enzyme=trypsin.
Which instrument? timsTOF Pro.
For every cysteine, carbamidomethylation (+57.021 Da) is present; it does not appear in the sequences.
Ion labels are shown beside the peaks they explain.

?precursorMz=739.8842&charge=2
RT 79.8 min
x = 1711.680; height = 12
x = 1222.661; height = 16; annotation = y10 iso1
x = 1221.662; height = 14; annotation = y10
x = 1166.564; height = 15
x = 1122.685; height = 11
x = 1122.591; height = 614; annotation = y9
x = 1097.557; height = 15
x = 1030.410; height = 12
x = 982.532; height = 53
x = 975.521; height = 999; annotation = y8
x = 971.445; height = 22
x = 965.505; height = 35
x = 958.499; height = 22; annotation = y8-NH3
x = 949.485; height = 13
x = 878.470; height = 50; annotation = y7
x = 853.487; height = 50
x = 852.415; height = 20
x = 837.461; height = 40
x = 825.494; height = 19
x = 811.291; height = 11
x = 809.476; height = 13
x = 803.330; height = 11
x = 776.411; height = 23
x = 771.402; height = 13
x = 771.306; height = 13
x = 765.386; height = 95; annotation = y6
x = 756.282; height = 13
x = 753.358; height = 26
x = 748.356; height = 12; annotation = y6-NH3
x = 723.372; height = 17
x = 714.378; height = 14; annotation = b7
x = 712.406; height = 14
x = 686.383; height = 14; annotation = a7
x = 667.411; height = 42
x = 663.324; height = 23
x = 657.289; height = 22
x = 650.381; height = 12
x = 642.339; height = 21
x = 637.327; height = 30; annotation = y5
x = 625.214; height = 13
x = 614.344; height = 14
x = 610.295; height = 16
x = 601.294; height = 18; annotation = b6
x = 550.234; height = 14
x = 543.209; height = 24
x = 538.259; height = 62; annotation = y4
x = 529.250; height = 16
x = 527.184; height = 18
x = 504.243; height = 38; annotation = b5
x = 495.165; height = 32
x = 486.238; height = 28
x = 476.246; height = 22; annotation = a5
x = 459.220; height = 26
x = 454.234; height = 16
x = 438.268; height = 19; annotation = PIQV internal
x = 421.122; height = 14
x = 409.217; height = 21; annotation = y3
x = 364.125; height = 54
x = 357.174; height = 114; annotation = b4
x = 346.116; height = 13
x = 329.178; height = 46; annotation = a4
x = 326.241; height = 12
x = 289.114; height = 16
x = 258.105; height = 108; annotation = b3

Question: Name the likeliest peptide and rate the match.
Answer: DAAVFPIQVEFSR
Confidence: high

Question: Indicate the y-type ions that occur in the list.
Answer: y3, y4, y5, y6, y7, y8, y9 and y10.

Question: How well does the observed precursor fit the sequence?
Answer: The calculated m/z comes out at 739.8855, for an error of -1.8 ppm.

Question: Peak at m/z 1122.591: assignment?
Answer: The identity of the m/z 1122.591 peak is y9: the last 9 residues (FPIQVEFSR), charge 1+.

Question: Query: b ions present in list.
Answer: b3, b4, b5, b6 and b7.